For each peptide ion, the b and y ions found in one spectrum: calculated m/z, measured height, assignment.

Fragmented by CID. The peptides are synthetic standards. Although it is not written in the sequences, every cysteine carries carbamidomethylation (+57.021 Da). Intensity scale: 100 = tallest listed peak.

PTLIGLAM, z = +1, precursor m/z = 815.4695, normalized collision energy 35
312.192[9] <b3>,
425.276[22] <b4>,
482.297[24] <b5>,
504.285[10] <y5>,
595.381[86] <b6>,
617.369[9] <y6>,
666.419[100] <b7>

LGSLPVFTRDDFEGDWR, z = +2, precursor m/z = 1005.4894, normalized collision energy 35
361.198[61] <y2>,
533.247[7] <y4>,
662.289[1] <y5>,
809.358[30] <y6>,
820.379[5] <y13^2+>,
876.921[2] <y14^2+>,
920.437[4] <y15^2+>,
924.385[16] <y7>,
971.567[2] <b9>,
1039.412[3] <y8>,
1086.594[16] <b10>,
1201.621[39] <b11>,
1348.690[1] <b12>,
1477.732[14] <b13>,
1649.781[100] <b15>,
1835.860[2] <b16>

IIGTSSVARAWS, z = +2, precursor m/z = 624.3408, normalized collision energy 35
227.175[9] <b2>,
284.197[1] <b3>,
292.129[7] <y2>,
345.190[3] <y6^2+>,
363.166[3] <y3>,
385.245[4] <b4>,
443.261[2] <b9^2+>,
472.277[3] <b5>,
478.780[5] <b10^2+>,
511.257[8] <y10^2+>,
519.267[15] <y4>,
559.309[3] <b6>,
567.799[17] <y11^2+>,
571.819[100] <b11^2+>,
590.305[26] <y5>,
658.377[7] <b7>,
689.373[10] <y6>,
729.414[3] <b8>,
776.405[17] <y7>,
863.437[19] <y8>,
885.515[17] <b9>,
956.552[35] <b10>,
964.485[4] <y9>,
1021.506[47] <y10>,
1142.632[1] <b11>

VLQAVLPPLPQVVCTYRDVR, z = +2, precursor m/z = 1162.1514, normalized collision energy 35
341.218[6] <b3>,
389.214[1] <y3>,
412.255[10] <b4>,
511.324[11] <b5>,
624.408[7] <b6>,
648.330[3] <y10^2+>,
696.856[9] <y11^2+>,
708.379[3] <y5>,
753.398[2] <y12^2+>,
801.925[3] <y13^2+>,
809.426[5] <y6>,
818.513[3] <b8>,
850.451[100] <y14^2+>,
906.993[24] <y15^2+>,
931.598[5] <b9>,
956.527[8] <y16^2+>,
968.048[2] <b17^2+>,
969.457[6] <y7>,
992.046[7] <y17^2+>,
1056.075[2] <y18^2+>,
1068.526[5] <y8>,
1112.617[4] <y19^2+>,
1295.652[2] <y10>,
1354.846[3] <b13>,
1392.705[14] <y11>,
1505.789[3] <y12>,
1602.842[9] <y13>,
1699.895[52] <y14>,
1778.987[2] <b16>,
1812.979[7] <y15>,
1912.047[1] <y16>,
1935.089[7] <b17>

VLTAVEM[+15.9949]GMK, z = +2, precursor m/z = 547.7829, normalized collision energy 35
213.160[19] <b2>,
314.207[8] <b3>,
335.175[6] <y3>,
385.245[6] <b4>,
441.707[36] <y8^2+>,
482.210[8] <y4>,
484.313[14] <b5>,
498.249[6] <y9^2+>,
611.253[28] <y5>,
613.356[3] <b6>,
710.321[31] <y6>,
760.391[6] <b7>,
781.358[25] <y7>,
882.406[100] <y8>,
948.453[14] <b9>

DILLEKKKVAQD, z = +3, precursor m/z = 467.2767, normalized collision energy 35
229.118[10] <b2>,
342.202[2] <b3>,
408.751[12] <y7^2+>,
455.286[3] <b4>,
529.814[15] <y9^2+>,
560.304[1] <y5>,
569.863[2] <b10^2+>,
584.329[3] <b5>,
586.356[100] <y10^2+>,
633.893[22] <b11^2+>,
642.898[1] <y11^2+>,
688.399[1] <y6>

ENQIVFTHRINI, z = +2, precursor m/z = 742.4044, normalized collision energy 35
244.093[5] <b2>,
359.229[2] <y3>,
372.151[14] <b3>,
377.222[5] <y6^2+>,
450.756[9] <y7^2+>,
485.235[14] <b4>,
500.290[7] <y8^2+>,
515.330[32] <y4>,
556.832[11] <y9^2+>,
563.294[20] <b9^2+>,
584.304[18] <b5>,
619.836[41] <b10^2+>,
620.862[30] <y10^2+>,
652.389[39] <y5>,
676.857[80] <b11^2+>,
677.883[43] <y11^2+>,
731.372[7] <b6>,
753.437[45] <y6>,
832.420[5] <b7>,
900.505[100] <y7>,
969.479[11] <b8>,
999.573[75] <y8>,
1112.657[20] <y9>,
1125.580[14] <b9>,
1238.664[5] <b10>,
1240.716[2] <y10>

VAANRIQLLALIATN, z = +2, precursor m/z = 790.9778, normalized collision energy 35
234.108[3] <y2>,
305.146[8] <y3>,
418.230[8] <y4>,
490.306[1] <b9^2+>,
512.294[15] <b5>,
525.825[18] <b10^2+>,
531.314[17] <y5>,
582.367[81] <b11^2+>,
602.351[14] <y6>,
613.385[4] <y11^2+>,
625.378[35] <b6>,
638.909[47] <b12^2+>,
670.406[3] <y12^2+>,
674.427[44] <b13^2+>,
715.435[25] <y7>,
724.951[100] <b14^2+>,
741.444[6] <y14^2+>,
753.437[22] <b7>,
828.519[8] <y8>,
866.521[14] <b8>,
956.578[4] <y9>,
979.605[40] <b9>,
1050.642[40] <b10>,
1069.662[3] <y10>,
1163.726[36] <b11>,
1276.810[43] <b12>,
1339.806[11] <y12>,
1347.847[12] <b13>

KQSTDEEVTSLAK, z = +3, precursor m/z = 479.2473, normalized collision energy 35
147.113[2] <y1>,
218.150[5] <y2>,
257.161[2] <b2>,
260.160[6] <y5^2+>,
280.637[2] <b5^2+>,
309.695[25] <y6^2+>,
331.234[7] <y3>,
344.193[2] <b3>,
345.159[15] <b6^2+>,
374.216[10] <y7^2+>,
409.680[54] <b7^2+>,
418.266[24] <y4>,
438.737[7] <y8^2+>,
445.241[36] <b4>,
459.214[74] <b8^2+>,
496.251[1] <y9^2+>,
509.738[24] <b9^2+>,
519.314[100] <y5>,
546.775[2] <y10^2+>,
553.254[3] <b10^2+>,
560.267[15] <b5>,
590.291[3] <y11^2+>,
609.796[4] <b11^2+>,
618.382[52] <y6>,
645.315[17] <b12^2+>,
654.320[2] <y12^2+>,
689.310[16] <b6>,
747.425[11] <y7>,
818.353[32] <b7>,
917.421[3] <b8>

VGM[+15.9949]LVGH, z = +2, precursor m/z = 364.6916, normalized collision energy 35
156.077[15] <y1>,
157.097[29] <b2>,
213.098[56] <y2>,
304.133[37] <b3>,
312.167[48] <y3>,
315.157[49] <y6^2+>,
417.217[100] <b4>,
425.251[100] <y4>,
516.285[28] <b5>,
572.286[83] <y5>,
573.307[24] <b6>,
629.308[91] <y6>

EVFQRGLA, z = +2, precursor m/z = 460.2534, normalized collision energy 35
203.139[7] <y2>,
229.118[20] <b2>,
260.160[9] <y3>,
346.198[63] <y6^2+>,
359.188[9] <b6^2+>,
376.187[7] <b3>,
395.732[7] <y7^2+>,
415.730[87] <b7^2+>,
416.262[100] <y4>,
504.245[2] <b4>,
544.320[46] <y5>,
660.346[7] <b5>,
691.389[65] <y6>,
717.368[7] <b6>,
830.452[4] <b7>

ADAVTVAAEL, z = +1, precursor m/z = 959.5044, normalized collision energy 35
458.225[3] <b5>,
502.287[5] <y5>,
557.293[22] <b6>,
603.335[9] <y6>,
628.330[23] <b7>,
699.367[35] <b8>,
702.403[2] <y7>,
828.410[100] <b9>